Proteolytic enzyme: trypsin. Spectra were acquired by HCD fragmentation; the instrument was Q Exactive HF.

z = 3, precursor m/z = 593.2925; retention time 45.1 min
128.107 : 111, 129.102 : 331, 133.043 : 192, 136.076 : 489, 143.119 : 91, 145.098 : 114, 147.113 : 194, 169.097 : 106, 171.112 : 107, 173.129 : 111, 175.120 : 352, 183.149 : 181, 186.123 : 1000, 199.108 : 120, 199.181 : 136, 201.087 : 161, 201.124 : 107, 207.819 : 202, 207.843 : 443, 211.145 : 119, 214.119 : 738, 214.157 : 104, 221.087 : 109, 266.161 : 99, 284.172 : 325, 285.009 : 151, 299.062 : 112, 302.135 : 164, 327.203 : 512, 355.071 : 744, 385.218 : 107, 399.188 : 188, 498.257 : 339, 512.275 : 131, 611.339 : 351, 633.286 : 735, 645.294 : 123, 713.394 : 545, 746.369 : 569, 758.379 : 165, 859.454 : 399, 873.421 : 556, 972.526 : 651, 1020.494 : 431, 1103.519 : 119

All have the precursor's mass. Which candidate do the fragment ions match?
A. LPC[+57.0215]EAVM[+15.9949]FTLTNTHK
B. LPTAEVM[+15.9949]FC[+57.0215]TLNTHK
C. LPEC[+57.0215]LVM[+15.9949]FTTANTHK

Answer: B, LPTAEVM[+15.9949]FC[+57.0215]TLNTHK. Number of matched b and y ions: 5 for A, 10 for B and 4 for C.

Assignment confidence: 0.99
What each peak is: y(1)-H2O+ 129.102, imm(C(cam)) 133.043, y(1)+ 147.113, a(2)+ 183.149, b(2)+ 211.145, y(2)-H2O+ 266.161, y(2)+ 284.172, int. TAE 302.135, y(3)+ 385.218, int. PTAE 399.188, int. PTAEV 498.257, b(5)+ 512.275, b(6)+ 611.339, int. PTAEVM[+15.9949] 645.294, y(6)+ 713.394, b(7)+ 758.379, y(7)+ 873.421, y(8)+ 1020.494